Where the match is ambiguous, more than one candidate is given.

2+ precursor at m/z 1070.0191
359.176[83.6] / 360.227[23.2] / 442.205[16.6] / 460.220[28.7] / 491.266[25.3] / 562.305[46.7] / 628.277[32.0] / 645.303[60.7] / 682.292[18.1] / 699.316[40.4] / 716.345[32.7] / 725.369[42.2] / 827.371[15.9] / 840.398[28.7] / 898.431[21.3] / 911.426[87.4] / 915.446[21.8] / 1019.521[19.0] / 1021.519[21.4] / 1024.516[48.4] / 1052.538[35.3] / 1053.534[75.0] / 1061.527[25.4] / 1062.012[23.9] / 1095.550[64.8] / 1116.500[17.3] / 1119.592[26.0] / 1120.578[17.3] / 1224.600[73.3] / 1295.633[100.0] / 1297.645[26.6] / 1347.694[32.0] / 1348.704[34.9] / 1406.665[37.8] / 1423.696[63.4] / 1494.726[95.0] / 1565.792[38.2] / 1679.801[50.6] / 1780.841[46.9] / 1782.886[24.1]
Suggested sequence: NMLTNAAQAEAIADYAMNVK - almost certain, 99%
Mods: none; Calculated mass: 2138.0136 Da; Share of listed intensity explained: 74%; Backbone bonds with an ion: 15 of 19; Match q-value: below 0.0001; From protein: Conserved domain protein (MXAN_0751, Q1DEA6); Species: Myxococcus xanthus; Order not shown by the fragments: N1-L3, N18-K20
Peak assignments: [(359.176, "b3"), (360.227, "y3"), (442.205, "b4-H2O"), (460.220, "b4"), (491.266, "y4"), (562.305, "y5"), (628.277, "b6-NH3"), (645.303, "b6"), (699.316, "b7-NH3"), (716.345, "b7"), (725.369, "y6"), (827.371, "b8-NH3"), (840.398, "y7"), (911.426, "y8"), (915.446, "b9"), (1024.516, "y9"), (1095.550, "y10"), (1224.600, "y11"), (1295.633, "y12"), (1406.665, "y13-NH3"), (1423.696, "y13"), (1494.726, "y14"), (1565.792, "y15"), (1679.801, "y16"), (1780.841, "y17")]

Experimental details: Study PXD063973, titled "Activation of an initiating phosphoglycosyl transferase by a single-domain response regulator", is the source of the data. Taxon: Myxococcus xanthus DK 1622. Experimental condition: strain: DK1622 background; material: cells. Digestion of the proteins employed trypsin. The mass spectrometer used was Orbitrap Exploris 480, with HCD as the fragmentation method.